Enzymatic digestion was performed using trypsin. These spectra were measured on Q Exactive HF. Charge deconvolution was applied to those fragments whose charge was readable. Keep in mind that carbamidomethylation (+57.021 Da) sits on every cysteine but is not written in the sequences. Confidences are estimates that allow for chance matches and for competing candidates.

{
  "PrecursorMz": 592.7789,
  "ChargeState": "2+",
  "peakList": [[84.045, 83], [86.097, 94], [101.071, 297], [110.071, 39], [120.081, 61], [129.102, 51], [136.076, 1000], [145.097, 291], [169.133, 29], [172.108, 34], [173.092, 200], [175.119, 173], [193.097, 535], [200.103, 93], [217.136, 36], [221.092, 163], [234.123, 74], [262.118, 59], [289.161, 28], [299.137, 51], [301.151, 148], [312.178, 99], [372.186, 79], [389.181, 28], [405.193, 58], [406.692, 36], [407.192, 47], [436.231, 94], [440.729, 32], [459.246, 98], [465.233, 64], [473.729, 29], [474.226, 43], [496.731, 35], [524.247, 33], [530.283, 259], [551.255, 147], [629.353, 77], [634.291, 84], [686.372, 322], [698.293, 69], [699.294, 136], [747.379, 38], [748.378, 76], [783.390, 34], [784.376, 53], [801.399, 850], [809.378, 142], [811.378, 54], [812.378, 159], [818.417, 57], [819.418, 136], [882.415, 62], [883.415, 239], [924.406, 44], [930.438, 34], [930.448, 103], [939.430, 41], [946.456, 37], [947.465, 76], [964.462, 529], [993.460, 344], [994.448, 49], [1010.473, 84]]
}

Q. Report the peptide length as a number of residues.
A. 10 residues.

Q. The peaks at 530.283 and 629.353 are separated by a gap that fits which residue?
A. The gap equals 99.070 and corresponds to valine (V), which has a residue mass of 99.068.

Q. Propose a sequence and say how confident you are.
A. GYYN(+0.98)GVAFHR 0.99

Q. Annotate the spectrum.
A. H immonium at 110.07; F immonium at 120.08; Y immonium at 136.08; y1 at 175.12; a2 at 193.10; b2 at 221.09; y2 at 312.18; y3 at 459.25; y8-17^2 at 474.23; y4 at 530.28; y5 at 629.35; y6 at 686.37; y7-17 at 784.38; y7 at 801.40; y8 at 964.46

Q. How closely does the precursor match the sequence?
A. The m/z calculates to 592.7778, so the error is +1.8 ppm.